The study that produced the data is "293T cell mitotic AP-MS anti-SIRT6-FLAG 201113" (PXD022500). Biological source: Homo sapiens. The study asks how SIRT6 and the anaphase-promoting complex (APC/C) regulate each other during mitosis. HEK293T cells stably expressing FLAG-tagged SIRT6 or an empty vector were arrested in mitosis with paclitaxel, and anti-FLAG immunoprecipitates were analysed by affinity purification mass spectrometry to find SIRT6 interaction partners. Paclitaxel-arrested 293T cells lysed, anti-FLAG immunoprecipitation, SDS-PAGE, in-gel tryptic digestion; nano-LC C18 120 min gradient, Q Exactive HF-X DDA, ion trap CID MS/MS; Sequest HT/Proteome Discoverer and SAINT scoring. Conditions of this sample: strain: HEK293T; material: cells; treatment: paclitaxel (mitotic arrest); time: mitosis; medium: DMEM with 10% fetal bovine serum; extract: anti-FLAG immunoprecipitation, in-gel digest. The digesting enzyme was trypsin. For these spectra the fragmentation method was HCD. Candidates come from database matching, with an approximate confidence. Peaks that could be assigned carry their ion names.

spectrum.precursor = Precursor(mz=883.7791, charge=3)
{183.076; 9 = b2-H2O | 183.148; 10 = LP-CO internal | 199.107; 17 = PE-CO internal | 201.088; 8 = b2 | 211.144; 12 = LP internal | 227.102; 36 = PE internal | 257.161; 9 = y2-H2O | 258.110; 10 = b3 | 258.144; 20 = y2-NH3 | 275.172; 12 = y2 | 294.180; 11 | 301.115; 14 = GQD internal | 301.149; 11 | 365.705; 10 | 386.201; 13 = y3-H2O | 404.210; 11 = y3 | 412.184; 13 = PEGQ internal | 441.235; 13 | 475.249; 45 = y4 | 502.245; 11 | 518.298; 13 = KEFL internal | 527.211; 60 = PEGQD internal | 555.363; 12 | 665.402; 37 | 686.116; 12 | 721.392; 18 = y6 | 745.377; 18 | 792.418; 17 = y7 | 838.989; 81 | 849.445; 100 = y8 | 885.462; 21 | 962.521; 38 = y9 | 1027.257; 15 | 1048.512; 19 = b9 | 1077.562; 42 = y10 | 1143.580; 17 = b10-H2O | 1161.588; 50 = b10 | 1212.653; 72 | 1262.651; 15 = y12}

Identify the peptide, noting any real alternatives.
EAGLSWKEFLPEGQDIGAFVAEQK - 0.99

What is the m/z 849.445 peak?
Peak at m/z 849.445, assigned y8: the last 8 residues (GAFVAEQK), charge 1+.

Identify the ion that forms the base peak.
m/z 849.445 = y8; the last 8 residues (GAFVAEQK), charge 1+.

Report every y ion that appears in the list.
y2, y3, y4, y6, y7, y8, y9, y10 and y12.